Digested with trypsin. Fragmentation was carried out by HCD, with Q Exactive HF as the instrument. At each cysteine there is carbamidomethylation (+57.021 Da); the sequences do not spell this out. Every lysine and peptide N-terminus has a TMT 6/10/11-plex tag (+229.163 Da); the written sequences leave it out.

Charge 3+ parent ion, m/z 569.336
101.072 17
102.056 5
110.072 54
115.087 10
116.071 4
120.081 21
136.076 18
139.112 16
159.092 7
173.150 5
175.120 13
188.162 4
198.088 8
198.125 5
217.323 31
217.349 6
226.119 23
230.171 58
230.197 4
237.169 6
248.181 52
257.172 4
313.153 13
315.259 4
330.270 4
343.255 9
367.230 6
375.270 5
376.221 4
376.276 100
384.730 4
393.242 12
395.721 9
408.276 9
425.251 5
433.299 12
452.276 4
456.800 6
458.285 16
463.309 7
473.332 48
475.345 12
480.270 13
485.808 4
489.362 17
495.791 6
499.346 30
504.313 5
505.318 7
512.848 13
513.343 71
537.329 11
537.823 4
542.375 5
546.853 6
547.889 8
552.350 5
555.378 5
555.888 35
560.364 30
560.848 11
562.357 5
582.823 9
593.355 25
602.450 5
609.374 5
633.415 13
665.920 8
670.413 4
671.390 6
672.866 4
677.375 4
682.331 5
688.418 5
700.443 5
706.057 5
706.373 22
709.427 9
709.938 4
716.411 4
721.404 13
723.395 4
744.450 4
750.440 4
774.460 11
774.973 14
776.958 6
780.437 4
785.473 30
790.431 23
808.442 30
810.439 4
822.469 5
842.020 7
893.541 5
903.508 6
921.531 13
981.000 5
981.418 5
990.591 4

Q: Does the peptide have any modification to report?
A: No, none.

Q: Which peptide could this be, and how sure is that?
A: SYIQSLPQSPK
Confidence in the match: 0.99

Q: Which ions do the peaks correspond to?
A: y1 = 376.276, y2 = 473.332, y2^2 = 237.169, y3 = 560.364, y4 = 688.418, y5 = 785.473, y5^2 = 393.242, b2 = 480.270, b3 = 593.355, b4 = 721.404, b5 = 808.442, b6 = 921.531, y4-H2O = 670.413, y4-NH3 = 671.390, y5-NH3^2 = 384.730, b5-H2O = 790.431, b6-H2O = 903.508, a2 = 452.276, internal PQS = 313.153, Imm-Q = 101.072, Imm-Y = 136.076, cleaved tag = 230.171

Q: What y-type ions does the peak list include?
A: y1, y2, y3, y4 and y5.